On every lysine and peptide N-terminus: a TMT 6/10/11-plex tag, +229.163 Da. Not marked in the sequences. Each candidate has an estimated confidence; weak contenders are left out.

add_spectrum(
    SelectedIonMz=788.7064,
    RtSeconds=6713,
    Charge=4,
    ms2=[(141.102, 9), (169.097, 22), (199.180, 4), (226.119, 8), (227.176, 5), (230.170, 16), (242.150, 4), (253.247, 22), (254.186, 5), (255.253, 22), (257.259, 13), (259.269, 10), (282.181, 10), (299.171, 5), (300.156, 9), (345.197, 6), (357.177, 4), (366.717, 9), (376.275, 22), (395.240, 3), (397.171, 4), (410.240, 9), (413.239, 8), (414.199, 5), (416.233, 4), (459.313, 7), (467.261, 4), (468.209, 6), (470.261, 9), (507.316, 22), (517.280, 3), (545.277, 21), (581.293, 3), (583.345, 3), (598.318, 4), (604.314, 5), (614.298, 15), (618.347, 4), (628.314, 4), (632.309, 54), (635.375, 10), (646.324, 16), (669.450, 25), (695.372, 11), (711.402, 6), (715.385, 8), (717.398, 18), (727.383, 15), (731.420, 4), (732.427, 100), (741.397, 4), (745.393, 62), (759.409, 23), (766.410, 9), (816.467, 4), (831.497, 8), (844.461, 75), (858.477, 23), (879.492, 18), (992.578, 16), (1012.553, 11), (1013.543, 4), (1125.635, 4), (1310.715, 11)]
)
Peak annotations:
  141.102 int(PA-CO)
  169.097 int(PA)
  199.180 int(LI-CO)
  226.119 int(PQ)
  227.176 int(LI)
  230.170 tag ion
  242.150 int(IQ)
  282.181 int(PAI)
  299.171 int(IQG)
  300.156 int(IDA)
  345.197 b1
  357.177 int(GIDA)
  366.717 y4++
  376.275 y1
  410.240 int(PAIQ)
  413.239 int(IDAL)
  414.199 int(QGID)
  416.233 b2
  467.261 int(PAIQG)
  507.316 y2
  517.280 a3
  545.277 b3
  604.314 a4
  614.298 b4-H2O
  618.347 y3-NH3
  632.309 b4
  635.375 y3
  717.398 a5
  727.383 b5-H2O
  732.427 y4
  745.393 b5
  816.467 a6
  831.497 y5
  844.461 b6
  1012.553 b8
  1125.635 b9
  1310.715 b11
Proposed peptides:
1. DAESIVPAIQGIDALIILTSAVPQMK, 99%
Calculated mass: 3150.7980 Da; Bonds covered: 14 of 25; Protein: NAD(P)-binding domain-containing protein (KIW84_076528, A0A9D5A2H6); Precursor neutral mass: 3150.796 Da

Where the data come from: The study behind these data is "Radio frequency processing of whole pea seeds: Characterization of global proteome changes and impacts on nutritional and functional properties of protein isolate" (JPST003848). The sample under study is from Lathyrus oleraceus subsp. oleraceus. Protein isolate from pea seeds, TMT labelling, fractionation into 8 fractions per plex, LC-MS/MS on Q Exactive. Sample details: material: seed protein isolate. The proteins underwent trypsin digestion. For these measurements the instrument was Q Exactive.